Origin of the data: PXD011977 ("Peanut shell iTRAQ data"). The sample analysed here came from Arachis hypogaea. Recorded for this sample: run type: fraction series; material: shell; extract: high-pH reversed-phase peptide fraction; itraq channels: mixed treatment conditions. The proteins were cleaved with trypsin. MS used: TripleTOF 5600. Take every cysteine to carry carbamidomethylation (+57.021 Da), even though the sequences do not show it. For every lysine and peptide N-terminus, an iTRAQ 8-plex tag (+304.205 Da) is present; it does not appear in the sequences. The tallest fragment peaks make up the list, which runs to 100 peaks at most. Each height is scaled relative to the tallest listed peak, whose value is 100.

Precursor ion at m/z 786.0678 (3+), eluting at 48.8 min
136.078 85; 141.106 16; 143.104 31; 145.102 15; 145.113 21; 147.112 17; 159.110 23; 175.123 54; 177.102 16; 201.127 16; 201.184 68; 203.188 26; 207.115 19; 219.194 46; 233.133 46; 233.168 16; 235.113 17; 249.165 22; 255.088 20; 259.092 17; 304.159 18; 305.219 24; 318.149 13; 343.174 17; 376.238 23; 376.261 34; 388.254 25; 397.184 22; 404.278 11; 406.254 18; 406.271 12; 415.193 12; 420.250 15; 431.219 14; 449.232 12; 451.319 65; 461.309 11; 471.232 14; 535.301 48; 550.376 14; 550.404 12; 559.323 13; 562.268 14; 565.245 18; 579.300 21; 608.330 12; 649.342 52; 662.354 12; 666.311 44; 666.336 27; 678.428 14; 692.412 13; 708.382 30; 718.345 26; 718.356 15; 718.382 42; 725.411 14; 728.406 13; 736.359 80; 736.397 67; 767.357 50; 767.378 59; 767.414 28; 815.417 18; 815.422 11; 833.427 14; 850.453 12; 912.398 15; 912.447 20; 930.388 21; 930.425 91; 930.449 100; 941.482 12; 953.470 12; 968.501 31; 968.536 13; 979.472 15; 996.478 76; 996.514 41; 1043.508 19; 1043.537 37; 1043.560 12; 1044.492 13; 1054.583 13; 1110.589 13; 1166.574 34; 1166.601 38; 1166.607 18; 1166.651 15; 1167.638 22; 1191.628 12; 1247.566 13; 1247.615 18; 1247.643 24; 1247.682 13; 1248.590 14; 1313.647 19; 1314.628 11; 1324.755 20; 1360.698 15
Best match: TENSPYLGFIYTSFQER, 99%
Theoretical neutral mass: 2355.1690 Da | Mass error: +5.3 ppm | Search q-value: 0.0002 | Observed mass: 2355.182 Da
Peak labels:
Y immonium	136.078
y2	304.159
b1	406.254
y3-NH3	415.193
b2	535.301
y4-NH3	562.268
y4	579.300
b3	649.342
y5	666.311
b4-H2O	718.356
y6	767.378
b5-H2O	815.422
b5	833.427
y7-H2O	912.398
y7	930.425
b6-NH3	979.472
b6	996.478
y8	1043.508
b8	1166.601
y10	1247.615
b9	1313.647
y11	1360.698